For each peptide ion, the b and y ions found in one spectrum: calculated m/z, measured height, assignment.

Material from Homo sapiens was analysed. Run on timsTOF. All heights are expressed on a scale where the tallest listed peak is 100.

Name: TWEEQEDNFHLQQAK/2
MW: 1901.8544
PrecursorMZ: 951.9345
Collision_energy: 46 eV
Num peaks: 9
288.134 36 b2
417.177 100 b3
474.267 76 y4
546.219 41 b4
587.351 38 y5
724.410 66 y6
871.478 76 y7
1100.548 41 y9
1357.650 37 y11

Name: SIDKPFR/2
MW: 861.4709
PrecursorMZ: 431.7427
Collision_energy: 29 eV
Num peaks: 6
322.187 35 y2
419.240 71 y3
547.335 74 y4
662.362 100 y5
688.366 18 b6
775.446 37 y6

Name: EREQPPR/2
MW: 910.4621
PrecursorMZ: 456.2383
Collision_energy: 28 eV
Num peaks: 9
286.151 42 b2
369.224 100 y3
415.194 20 b3
497.283 69 y4
543.252 64 b4
626.326 92 y5
640.305 33 b5
737.358 43 b6
782.427 6 y6